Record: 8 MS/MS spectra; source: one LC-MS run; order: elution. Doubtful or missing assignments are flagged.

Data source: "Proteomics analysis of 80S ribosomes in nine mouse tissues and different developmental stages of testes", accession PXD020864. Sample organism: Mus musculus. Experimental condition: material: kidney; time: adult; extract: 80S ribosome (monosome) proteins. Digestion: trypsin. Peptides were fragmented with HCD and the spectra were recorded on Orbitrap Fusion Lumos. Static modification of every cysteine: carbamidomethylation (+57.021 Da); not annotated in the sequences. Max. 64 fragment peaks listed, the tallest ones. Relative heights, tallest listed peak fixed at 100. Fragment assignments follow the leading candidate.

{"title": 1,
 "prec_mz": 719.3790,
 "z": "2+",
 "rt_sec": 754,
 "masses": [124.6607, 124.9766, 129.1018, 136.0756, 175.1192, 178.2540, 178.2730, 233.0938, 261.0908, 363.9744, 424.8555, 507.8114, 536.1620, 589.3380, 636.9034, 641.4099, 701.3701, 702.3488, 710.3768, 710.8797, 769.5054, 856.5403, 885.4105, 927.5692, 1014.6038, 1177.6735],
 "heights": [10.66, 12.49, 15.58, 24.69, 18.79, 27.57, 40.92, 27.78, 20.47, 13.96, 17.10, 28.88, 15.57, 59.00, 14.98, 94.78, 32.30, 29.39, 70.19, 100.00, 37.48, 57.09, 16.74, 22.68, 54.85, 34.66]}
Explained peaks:
175.1192: y1 +R
641.4099: y6
769.5054: y7 +K
856.5403: y8 +S
927.5692: y9 +A
1014.6038: y10 +S
507.8114: y10(2+)
1177.6735: y11 +Y
589.3380: y11(2+)
261.0908: b2 +EM
233.0938: a2
710.3768: parent-H2O(2+)
136.0756: Imm-Y
710.8797: parent-H2O(2+) iso1
Candidates:
1. EMYSASKPLKGAR 0.99
Modifications: none
Formula: C62H104N18O19S
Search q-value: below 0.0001

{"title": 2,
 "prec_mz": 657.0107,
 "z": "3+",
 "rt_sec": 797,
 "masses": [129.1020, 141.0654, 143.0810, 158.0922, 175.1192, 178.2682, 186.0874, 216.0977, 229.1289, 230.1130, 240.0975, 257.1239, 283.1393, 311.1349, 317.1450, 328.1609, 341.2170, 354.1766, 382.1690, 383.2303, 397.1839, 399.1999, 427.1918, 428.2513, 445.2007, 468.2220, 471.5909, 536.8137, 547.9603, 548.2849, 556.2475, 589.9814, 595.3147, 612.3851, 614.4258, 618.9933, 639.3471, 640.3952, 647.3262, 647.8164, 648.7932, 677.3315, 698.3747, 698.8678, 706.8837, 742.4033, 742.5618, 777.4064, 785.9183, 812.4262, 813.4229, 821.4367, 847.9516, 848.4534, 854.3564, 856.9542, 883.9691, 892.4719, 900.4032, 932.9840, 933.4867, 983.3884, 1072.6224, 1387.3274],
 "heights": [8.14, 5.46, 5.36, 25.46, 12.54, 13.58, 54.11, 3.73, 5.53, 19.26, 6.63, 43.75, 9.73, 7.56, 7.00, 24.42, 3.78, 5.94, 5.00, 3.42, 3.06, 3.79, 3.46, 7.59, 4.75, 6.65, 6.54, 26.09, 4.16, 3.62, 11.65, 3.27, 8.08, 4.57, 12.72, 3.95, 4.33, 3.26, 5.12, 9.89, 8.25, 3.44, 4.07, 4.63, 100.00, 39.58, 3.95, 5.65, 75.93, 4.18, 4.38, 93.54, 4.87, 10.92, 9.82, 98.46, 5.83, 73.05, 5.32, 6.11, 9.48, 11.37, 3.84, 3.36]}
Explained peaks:
175.1192: y1 +R
1072.6224: y10
536.8137: y10(2+)
706.8837: y14(2+)
742.4033: y15(2+) +A
785.9183: y16(2+) +S
821.4367: y17(2+) +A
856.9542: y18(2+) +A
892.4719: y19(2+) +A
595.3147: y19(3+)
618.9933: y20(3+) +A
186.0874: b2 +NA
257.1239: b3 +A
328.1609: b4 +A
399.1999: b5 +A
698.3747: y14-NH3(2+)
777.4064: y16-NH3(2+)
812.4262: y17-H2O(2+)
847.9516: y18-H2O(2+)
883.9691: y19-NH3(2+)
240.0975: b3-NH3
311.1349: b4-NH3
382.1690: b5-NH3
468.2220: b6-H2O
158.0922: a2
229.1289: a3
143.0810: int. AA
230.1130: int. AAS
Candidates:
1. NAAAASAPGADKVAPGTSTRR 0.90
Modifications: none
Formula: C80H137N29O29
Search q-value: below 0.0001

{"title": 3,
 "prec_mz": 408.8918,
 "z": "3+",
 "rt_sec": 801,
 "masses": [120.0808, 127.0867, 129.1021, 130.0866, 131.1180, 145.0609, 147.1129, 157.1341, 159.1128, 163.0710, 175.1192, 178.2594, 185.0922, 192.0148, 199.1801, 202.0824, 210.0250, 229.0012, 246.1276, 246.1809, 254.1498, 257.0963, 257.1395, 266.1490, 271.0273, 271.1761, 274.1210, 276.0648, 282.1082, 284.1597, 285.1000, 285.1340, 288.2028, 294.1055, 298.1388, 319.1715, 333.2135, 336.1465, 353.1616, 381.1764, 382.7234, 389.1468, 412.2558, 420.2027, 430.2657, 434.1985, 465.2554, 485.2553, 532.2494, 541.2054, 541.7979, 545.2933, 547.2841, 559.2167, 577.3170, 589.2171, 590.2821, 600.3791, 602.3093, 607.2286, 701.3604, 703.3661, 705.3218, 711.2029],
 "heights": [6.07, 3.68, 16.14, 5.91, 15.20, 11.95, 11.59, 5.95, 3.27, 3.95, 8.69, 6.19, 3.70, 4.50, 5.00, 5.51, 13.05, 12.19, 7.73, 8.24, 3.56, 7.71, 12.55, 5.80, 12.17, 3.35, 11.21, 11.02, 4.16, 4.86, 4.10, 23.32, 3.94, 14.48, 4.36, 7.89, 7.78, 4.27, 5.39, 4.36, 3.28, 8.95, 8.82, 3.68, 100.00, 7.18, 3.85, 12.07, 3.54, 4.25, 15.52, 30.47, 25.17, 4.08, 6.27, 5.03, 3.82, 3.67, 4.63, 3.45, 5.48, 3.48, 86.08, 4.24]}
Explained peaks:
175.1192: y1 +R
485.2553: y7(2+)
541.7979: y8(2+) +L
577.3170: y9(2+) +A
420.2027: y6-NH3(2+)
Candidates:
1. AALIQHMERR 0.90
Modifications: none
Formula: C51H89N19O14S
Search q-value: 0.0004
Another precursor seems to contribute: LCDPSVK [z=2] - y1 147.1129, y2 246.1809, b2 274.1210, y3 333.2135, b3 389.1468, y4 430.2657, y5 545.2933, y6 705.3218

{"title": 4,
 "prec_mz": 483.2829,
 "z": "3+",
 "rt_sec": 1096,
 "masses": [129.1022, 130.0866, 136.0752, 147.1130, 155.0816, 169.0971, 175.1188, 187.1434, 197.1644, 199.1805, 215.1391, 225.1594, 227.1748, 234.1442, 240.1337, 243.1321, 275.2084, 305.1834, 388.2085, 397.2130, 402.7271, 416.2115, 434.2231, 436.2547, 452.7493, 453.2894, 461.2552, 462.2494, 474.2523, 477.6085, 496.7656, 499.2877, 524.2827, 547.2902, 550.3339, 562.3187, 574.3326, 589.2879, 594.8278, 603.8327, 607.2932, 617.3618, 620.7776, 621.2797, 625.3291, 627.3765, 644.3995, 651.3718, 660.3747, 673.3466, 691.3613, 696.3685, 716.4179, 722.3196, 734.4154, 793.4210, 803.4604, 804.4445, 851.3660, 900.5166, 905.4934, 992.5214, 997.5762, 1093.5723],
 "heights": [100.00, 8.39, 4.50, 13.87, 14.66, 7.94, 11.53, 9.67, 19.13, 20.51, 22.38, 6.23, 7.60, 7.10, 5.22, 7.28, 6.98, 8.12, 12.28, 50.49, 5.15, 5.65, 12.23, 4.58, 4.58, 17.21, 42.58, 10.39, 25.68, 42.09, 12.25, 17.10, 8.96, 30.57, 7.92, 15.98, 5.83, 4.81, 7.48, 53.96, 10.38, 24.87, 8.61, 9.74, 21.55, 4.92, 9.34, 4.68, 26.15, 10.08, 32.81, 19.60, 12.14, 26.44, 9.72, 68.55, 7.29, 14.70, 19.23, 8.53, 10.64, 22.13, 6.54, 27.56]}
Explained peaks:
147.1130: y1 +K
234.1442: y2 +S
305.1834: y3 +A
434.2231: y4 +E
562.3187: y5 +K
691.3613: y6 +E
804.4445: y7 +L
402.7271: y7(2+)
905.4934: y8 +T
992.5214: y9 +S
496.7656: y9(2+)
1093.5723: y10 +T
547.2902: y10(2+)
603.8327: y11(2+) +I
660.3747: y12(2+) +I
644.3995: b6
651.3718: b12(2+)
129.1022: y1-H2O
130.0866: y1-NH3
416.2115: y4-H2O
673.3466: y6-H2O
594.8278: y11-H2O(2+)
225.1594: b2-NH3
627.3765: b6-NH3
477.6085: parent-NH3(3+)
Candidates:
1. KIITSTLEKEASK 0.99
Modifications: none
Formula: C63H114N16O22
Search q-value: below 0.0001
Another precursor seems to contribute: KNPLPPSVGVADKK [z=3] - y2 275.2084, b5 550.3339, y6 617.3618, b7 734.4154, y8 803.4604, y9 900.5166

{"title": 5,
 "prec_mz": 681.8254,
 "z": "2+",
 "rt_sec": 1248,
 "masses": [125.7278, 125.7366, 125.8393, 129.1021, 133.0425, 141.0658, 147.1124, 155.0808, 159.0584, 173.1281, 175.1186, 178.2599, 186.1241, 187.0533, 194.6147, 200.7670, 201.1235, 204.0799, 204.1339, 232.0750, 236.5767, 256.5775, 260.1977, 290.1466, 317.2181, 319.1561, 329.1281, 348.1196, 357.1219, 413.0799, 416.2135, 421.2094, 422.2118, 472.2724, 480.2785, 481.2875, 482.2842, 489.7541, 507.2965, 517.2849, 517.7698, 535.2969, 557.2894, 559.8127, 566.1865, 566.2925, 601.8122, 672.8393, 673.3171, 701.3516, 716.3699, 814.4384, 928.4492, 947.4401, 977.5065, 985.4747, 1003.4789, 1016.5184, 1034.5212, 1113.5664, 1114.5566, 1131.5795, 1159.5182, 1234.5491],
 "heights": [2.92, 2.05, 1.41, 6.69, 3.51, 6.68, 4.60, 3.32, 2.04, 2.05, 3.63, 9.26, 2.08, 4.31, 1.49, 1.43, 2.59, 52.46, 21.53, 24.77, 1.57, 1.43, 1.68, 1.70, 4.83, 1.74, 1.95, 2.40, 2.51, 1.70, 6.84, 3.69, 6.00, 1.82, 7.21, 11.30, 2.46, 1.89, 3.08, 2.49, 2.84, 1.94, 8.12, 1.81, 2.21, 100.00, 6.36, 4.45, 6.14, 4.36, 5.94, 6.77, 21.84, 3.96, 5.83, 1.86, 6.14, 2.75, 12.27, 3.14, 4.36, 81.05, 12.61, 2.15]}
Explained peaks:
147.1124: y1 +K
204.1339: y2 +G
416.2135: y4 +PD
701.3516: y6 +RE
814.4384: y7 +I
977.5065: y8 +Y
1034.5212: y9 +G
517.7698: y9(2+)
1131.5795: y10 +P
566.2925: y10(2+)
601.8122: y11(2+) +A
232.0750: b2 +CA
329.1281: b3 +P
947.4401: b8
1159.5182: b10 +PD
129.1021: y1-H2O
186.1241: y2-H2O
1016.5184: y9-H2O
1113.5664: y10-H2O
1114.5566: y10-NH3
557.2894: y10-H2O(2+)
133.0425: a1
204.0799: a2
673.3171: parent-NH3(2+)
155.0808: int. PG
716.3699: int. PGYIRE
Candidates:
1. CAPGYIREPDGK 0.99
Modifications: only the fixed ones
Formula: C58H91N17O19S
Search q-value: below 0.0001

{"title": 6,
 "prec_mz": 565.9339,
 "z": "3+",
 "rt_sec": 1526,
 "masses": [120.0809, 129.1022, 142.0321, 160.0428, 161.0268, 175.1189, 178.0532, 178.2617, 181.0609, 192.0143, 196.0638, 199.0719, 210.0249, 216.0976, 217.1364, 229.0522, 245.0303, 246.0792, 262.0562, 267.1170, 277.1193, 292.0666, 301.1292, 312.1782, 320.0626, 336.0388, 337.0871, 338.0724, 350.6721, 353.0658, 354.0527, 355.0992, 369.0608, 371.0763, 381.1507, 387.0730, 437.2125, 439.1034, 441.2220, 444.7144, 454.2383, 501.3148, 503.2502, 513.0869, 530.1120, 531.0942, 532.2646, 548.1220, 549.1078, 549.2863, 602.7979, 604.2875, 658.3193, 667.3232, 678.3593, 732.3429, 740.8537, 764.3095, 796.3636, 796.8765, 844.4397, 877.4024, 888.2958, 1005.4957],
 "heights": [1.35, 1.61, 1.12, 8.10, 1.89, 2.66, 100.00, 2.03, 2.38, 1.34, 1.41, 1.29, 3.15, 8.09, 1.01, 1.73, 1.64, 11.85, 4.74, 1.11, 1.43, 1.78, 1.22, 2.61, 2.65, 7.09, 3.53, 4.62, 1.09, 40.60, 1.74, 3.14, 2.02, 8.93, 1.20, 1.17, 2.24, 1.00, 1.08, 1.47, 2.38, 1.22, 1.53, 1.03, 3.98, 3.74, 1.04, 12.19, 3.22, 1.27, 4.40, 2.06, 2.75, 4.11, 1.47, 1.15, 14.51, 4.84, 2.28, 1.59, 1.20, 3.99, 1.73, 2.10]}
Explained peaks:
175.1189: y1 +R
312.1782: y2 +H
441.2220: y3 +E
604.2875: y4 +Y
764.3095: y5 +C
877.4024: y6 +I
1005.4957: y7 +K
503.2502: y7(2+)
602.7979: y9(2+) +AQ
667.3232: y10(2+) +E
740.8537: y11(2+) +F
216.0976: b2 +SQ
658.3193: y10-H2O(2+)
732.3429: y11-NH3(2+)
796.3636: y12-NH3(2+)
199.0719: b2-NH3
120.0809: Imm-F
Candidates:
1. SQFEAQKICYEHR 0.99
Modifications: only the fixed ones
Formula: C73H110N22O23S
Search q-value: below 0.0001

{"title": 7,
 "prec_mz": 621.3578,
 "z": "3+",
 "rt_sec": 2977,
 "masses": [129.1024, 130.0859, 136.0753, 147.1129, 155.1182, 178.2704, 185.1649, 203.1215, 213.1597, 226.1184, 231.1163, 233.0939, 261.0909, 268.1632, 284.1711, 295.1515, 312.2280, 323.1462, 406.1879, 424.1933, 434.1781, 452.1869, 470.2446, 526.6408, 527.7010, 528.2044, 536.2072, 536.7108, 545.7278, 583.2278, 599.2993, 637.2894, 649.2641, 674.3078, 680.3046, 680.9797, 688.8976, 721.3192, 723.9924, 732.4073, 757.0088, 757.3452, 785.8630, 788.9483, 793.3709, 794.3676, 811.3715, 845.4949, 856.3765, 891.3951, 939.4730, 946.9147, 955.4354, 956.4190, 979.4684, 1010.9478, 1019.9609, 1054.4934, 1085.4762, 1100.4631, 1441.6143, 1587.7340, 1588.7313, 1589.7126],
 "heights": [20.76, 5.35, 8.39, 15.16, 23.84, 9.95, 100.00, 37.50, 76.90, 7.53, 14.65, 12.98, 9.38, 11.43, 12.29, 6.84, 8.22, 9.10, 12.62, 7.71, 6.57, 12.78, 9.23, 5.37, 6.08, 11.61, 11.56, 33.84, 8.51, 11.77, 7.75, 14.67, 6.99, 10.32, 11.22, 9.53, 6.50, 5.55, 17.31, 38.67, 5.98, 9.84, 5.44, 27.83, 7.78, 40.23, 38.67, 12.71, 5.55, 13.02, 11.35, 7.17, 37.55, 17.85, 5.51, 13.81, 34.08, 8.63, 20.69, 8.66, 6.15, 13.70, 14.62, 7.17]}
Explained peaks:
688.8976: y13(2+)
732.4073: y14(2+) +S
788.9483: y15(2+) +L
845.4949: y16(2+) +L
268.1632: b3-H2O
Candidates:
1. ATLLSAEHIVIATGGRPR 0.60
Another precursor seems to contribute: VLVMEGAGHPCYLDKPDEWHK [z=4] - y1 147.1129, b2 213.1597, y2 284.1711, b3 312.2280, y6 811.3715, y7 939.4730, y8 1054.4934, y12 1587.7340

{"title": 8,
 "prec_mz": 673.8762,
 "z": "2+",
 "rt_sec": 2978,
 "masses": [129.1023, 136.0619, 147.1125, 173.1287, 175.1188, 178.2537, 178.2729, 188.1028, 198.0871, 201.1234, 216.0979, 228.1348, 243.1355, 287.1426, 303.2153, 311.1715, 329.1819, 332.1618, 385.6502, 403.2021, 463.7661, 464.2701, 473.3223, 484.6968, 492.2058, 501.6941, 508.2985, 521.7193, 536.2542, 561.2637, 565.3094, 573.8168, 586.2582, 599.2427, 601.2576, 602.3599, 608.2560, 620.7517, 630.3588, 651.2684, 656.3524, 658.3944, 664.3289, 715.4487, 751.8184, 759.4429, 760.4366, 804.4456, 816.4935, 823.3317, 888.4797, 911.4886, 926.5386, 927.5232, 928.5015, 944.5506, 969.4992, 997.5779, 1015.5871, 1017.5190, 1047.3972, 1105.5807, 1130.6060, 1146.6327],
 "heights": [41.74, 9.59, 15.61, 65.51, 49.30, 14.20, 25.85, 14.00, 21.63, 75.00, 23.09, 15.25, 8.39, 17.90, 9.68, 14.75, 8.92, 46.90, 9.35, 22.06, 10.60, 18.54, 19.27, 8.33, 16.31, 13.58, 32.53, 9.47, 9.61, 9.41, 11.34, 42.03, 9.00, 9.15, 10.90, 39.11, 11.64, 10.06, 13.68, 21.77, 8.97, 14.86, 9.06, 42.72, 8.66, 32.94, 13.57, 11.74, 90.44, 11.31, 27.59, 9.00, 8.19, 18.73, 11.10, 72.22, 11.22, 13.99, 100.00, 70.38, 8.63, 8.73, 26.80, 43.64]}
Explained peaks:
175.1188: y1 +R
303.2153: y2 +K
473.3223: y4 +AV
602.3599: y5 +E
715.4487: y6 +L
816.4935: y7 +T
944.5506: y8 +Q
1015.5871: y9 +A
508.2985: y9(2+)
1146.6327: y10 +M
573.8168: y10(2+)
630.3588: y11(2+) +L
201.1234: b2 +SL
332.1618: b3 +M
403.2021: b4 +A
926.5386: y8-H2O
927.5232: y8-NH3
463.7661: y8-H2O(2+)
464.2701: y8-NH3(2+)
997.5779: y9-H2O
565.3094: y10-NH3(2+)
173.1287: a2
243.1355: int. LE
Candidates:
1. SLMAQTLEAVKR 0.99
Modifications: none
Formula: C57H103N17O18S
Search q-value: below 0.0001